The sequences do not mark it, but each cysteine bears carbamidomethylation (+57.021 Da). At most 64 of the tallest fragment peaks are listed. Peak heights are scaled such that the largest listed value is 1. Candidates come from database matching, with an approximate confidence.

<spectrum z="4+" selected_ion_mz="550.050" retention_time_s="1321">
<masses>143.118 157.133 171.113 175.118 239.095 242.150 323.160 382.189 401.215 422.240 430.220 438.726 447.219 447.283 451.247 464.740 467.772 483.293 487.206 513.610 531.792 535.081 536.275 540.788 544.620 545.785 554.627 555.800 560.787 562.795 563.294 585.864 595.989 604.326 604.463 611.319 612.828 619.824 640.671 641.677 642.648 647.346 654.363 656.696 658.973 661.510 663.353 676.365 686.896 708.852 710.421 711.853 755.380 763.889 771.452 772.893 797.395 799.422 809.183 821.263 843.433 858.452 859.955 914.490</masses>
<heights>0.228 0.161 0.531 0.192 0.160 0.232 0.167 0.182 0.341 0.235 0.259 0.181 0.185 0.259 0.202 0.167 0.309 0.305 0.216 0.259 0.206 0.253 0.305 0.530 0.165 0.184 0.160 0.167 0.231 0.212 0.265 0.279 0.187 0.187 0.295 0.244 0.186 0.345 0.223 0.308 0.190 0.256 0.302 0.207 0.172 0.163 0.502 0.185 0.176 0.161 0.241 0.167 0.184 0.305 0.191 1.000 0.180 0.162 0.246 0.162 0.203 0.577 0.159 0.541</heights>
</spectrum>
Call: GAIQLGIGYTVGHLSSK(+114.04)PER
Estimated confidence: high
Monoisotopic mass: 2196.1651 Da; Backbone bonds with an ion: 8 of 19; Source protein: Phosphatidylinositol 4-phosphate 5-kinase type-1 gamma (PIP5K1C, O60331); Residues: 81-100; Organism: Homo sapiens; Order taken from the database: G1-I3, G6-I7, Y9-V11, G12-K17, P18-E19
Matched peaks: 175.118: y1; 242.150: b3; 401.215: y3; 483.293: b5; 562.795: y9^2; 563.294: y9^2+i; 710.421: b8; 763.889: y13-H2O^2; 772.893: y13^2; 914.490: y16^2

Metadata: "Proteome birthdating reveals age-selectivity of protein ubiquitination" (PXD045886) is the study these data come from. Taxonomy: Homo sapiens. The sample: treatment: vehicle (DMSO). The peptides come from proteins digested with trypsin. Fragmentation by HCD; spectra measured on Orbitrap Fusion Lumos.